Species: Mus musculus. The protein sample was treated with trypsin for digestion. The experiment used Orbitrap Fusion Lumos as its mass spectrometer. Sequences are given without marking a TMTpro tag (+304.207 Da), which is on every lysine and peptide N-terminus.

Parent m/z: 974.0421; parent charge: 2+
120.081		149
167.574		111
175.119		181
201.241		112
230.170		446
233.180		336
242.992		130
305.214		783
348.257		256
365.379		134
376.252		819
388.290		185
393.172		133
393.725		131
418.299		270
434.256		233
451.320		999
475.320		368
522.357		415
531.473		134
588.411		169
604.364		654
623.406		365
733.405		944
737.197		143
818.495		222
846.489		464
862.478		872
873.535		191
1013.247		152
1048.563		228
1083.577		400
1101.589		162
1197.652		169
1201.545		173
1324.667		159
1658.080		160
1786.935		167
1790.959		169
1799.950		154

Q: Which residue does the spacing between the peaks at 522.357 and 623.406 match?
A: Gap 101.049: threonine (T), residue mass 101.048.

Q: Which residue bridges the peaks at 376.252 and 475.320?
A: The difference is 99.068, which corresponds to valine (V), residue mass 99.068.

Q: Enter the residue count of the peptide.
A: The peptide has 11 residues.

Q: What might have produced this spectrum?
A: AVEEIW[Oxidation]FETAK 0.90

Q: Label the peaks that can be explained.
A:
m/z 120.08: immonium F
m/z 305.21: whole tag
m/z 348.26: a1+
m/z 376.25: b1+
m/z 451.32: y1+
m/z 475.32: b2+
m/z 522.36: y2+
m/z 604.36: b3+
m/z 623.41: y3+
m/z 733.41: b4+
m/z 818.50: a5+
m/z 846.49: b5+
m/z 1048.56: b6+
m/z 1083.58: y6-H2O+
m/z 1101.59: y6+
m/z 1197.65: y7-NH3+
m/z 1324.67: b8+

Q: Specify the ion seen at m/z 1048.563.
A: The identity of the m/z 1048.563 peak is b6+: the first 6 residues (AVEEIW), charge 1+.